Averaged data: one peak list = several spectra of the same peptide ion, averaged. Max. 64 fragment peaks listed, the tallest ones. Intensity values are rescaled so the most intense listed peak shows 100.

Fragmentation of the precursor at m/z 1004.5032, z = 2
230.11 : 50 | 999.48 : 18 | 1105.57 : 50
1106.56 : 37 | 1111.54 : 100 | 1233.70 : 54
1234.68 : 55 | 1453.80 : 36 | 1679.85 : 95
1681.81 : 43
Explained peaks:
1105.57 → y9
1233.70 → y10
1453.80 → y12
1679.85 → y14
230.11 → b2
999.48 → b9-NH3
1106.56 → y9 isotope
Likeliest peptide: QTVPEGYQLQQVLMMSR
Est. probability: 0.90
Not ruled out: none
Modifications: none
Explained intensity: 63%
Bonds covered: 5 of 16
Protein match: Glucose-1-phosphatase (agp, P19926)

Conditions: Organism: Escherichia coli. How were the ions fragmented? By HCD. MS2 resolution: low (0.5 m/z tolerance).